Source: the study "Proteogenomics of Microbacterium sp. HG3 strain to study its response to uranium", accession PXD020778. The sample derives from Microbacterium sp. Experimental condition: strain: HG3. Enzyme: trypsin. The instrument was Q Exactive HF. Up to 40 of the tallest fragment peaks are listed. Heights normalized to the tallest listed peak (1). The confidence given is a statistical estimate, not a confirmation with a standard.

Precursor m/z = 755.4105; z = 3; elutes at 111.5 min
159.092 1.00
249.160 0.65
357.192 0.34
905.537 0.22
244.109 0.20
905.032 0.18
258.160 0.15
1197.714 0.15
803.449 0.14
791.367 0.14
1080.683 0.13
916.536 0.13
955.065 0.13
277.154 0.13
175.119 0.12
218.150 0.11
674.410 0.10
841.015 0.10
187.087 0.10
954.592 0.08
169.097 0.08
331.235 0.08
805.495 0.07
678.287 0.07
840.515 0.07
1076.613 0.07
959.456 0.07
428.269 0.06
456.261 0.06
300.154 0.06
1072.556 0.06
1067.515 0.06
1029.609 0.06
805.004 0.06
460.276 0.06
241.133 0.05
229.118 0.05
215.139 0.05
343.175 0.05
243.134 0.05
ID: YLGPVDGHDLPALLETLELAK - strong, 90%
PTMs: none
Precursor mass error: -0.1 ppm
Cleavages seen: 9 of 20
Measured neutral mass: 2263.210 Da
Residues the ladder does not order: Y1-L2, G3-L10, P11-A12, T16-L17, A20-K21
Assignments: 218.150: y2; 249.160: a2; 277.154: b2; 331.235: y3; 460.276: y4; 674.410: y6; 803.449: y7; 916.536: y8; 1029.609: y9; 1067.515: b10; 1197.714: y11